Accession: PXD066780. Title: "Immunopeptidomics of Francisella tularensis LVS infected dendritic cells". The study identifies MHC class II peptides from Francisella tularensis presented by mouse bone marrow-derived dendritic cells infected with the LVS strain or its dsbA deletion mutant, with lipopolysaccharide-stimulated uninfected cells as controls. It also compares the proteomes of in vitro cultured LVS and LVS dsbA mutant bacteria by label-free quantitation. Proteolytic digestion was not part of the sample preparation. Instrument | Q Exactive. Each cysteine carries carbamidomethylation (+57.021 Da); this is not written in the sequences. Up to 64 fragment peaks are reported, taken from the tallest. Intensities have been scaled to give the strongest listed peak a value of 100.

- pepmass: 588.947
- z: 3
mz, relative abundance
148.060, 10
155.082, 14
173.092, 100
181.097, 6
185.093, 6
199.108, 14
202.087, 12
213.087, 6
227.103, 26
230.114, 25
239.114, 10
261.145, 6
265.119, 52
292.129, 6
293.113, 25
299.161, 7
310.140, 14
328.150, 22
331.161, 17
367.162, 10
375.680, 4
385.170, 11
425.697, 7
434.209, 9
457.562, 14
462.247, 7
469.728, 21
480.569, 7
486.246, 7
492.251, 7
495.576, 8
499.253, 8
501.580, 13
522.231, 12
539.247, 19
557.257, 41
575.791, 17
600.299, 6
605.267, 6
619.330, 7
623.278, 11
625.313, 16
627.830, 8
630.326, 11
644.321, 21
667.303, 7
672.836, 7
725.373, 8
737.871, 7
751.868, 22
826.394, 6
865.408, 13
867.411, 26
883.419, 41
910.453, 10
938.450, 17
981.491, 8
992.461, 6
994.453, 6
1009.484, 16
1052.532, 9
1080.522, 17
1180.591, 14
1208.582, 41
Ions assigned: 155.082 is y2-H2O+, 173.092 is y2+, 199.108 is internal PE-CO, 227.103 is internal PE, 230.114 is y3+, 265.119 is internal TY, 292.129 is internal YQ, 310.140 is internal PET-H2O, 328.150 is internal PET, 331.161 is y4+, 385.170 is internal PETG, 425.697 is b7-NH3++, 434.209 is b7++, 462.247 is b4+, 469.728 is b8++, 539.247 is y6-H2O+, 557.257 is y6+, 625.313 is b5+, 644.321 is b12-H2O++, 667.303 is y7-H2O+, 867.411 is b7+, 910.453 is a8+, 938.450 is b8+, 981.491 is a9+, 992.461 is b9-NH3+, 994.453 is y11-H2O+, 1009.484 is b9+, 1052.532 is a10+, 1080.522 is b10+, 1180.591 is a11+, 1208.582 is b11+
Hits:
  GRFTYQNAAAQPETGPG (confidence 99%)
Cleavages seen: 10 of 16
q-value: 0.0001
Source protein: Tumor necrosis factor receptor superfamily member 10B (Tnfrsf10b, Q9QZM4)
Protein positions: 360-376
Protein's organism: Mus musculus
Neutral mass: 1763.819 Da